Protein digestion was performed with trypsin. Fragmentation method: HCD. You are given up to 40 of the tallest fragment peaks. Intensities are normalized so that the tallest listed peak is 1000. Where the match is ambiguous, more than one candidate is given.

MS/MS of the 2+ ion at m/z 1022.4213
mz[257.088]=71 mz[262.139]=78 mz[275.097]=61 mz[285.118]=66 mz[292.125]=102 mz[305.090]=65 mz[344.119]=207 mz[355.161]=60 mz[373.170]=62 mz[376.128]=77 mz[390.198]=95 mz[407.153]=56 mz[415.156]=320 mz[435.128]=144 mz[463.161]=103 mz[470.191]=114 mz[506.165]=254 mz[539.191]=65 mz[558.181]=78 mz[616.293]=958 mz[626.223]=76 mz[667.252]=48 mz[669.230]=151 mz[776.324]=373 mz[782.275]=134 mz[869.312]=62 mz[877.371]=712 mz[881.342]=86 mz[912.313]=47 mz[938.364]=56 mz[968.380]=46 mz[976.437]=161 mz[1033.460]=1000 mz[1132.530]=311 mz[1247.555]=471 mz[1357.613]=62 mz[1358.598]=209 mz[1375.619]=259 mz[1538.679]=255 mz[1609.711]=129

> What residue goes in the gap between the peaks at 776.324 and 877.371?
gap=101.047; residue=threonine (T); residue mass=101.048

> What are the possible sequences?
[Carbamyl]-SSGC[Carbamidomethyl]AYQDVGVTC[Carbamidomethyl]PEQDK, 99%

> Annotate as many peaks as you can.
y2 262.139
y3 390.198
y5 616.293
y6 776.324
y7 877.371
y8 976.437
y9 1033.460
y10 1132.530
y11 1247.555
y12 1375.619
y13 1538.679
y14 1609.711
b3 275.097
b4 435.128
b5 506.165
b6 669.230
b8 912.313
y3-NH3 373.170
y12-H2O 1357.613
y12-NH3 1358.598
b3-H2O 257.088
internal SGC[Carbamidomethyl] 305.090
internal PEQ 355.161
internal SGC[Carbamidomethyl]A 376.128
internal YQD 407.153
internal PEQD 470.191

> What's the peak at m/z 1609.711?
The peak at m/z 1609.711 comes from y14, that is, the last 14 residues (AYQDVGVTCPEQDK), charge 1+.

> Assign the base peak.
The peak at m/z 1033.460 is the ion y9, which here means the last 9 residues (GVTCPEQDK), charge 1+.

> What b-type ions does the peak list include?
b3, b4, b5, b6 and b8.

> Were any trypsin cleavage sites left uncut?
None.